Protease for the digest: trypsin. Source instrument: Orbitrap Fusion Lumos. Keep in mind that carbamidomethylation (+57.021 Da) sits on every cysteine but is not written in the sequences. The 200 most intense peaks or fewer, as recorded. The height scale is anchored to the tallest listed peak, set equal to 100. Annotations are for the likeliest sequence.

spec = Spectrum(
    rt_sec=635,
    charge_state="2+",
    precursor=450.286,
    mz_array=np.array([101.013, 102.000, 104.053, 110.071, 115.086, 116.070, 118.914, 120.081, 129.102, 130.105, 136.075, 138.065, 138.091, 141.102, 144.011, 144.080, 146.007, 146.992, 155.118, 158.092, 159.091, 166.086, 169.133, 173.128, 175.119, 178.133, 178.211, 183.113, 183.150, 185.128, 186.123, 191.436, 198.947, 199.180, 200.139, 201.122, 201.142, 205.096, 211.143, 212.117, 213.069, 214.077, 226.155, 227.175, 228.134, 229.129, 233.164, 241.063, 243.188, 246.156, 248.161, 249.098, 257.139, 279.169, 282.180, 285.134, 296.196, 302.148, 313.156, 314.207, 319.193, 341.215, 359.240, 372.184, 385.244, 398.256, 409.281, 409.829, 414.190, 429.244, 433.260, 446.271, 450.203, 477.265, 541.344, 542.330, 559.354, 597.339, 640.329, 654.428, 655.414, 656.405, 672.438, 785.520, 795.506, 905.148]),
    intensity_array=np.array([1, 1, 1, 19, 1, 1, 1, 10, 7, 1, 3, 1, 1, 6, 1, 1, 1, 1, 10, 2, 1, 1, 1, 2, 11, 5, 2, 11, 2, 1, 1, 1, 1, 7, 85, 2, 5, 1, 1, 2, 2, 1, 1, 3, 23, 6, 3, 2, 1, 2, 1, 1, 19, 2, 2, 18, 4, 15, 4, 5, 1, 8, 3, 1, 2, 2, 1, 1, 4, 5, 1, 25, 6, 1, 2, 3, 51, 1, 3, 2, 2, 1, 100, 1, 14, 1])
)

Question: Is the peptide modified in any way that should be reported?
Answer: Modifications to report: none.

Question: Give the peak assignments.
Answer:
  175.119 y1 +R
  246.156 y2 +A
  359.240 y3 +L
  446.271 y4 +S
  559.354 y5 +I
  672.438 y6 +I
  785.520 y7 +I
  228.134 b2 +NI
  341.215 b3 +I
  158.092 y1-NH3
  229.129 y2-NH3
  429.244 y4-NH3
  542.330 y5-NH3
  655.414 y6-NH3
  200.139 a2
  173.128 IS-CO internal
  183.113 IS-H2O internal
  185.128 LA internal
  199.180 II-CO internal
  201.122 IS internal
  227.175 II internal
  296.196 IIS-H2O internal
  314.207 IIS internal
  385.244 ISLA internal
  201.142 a2 13C

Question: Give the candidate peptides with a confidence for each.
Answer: NIIISLAR 0.99

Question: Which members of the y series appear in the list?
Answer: y1, y2, y3, y4, y5, y6 and y7.

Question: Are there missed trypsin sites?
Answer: None were missed.

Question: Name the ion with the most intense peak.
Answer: The identity of the m/z 672.438 peak is y6: the last 6 residues (IISLAR), charge 1+.

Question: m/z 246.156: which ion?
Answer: The signal at m/z 246.156 is annotated y2: the last 2 residues (AR), charge 1+.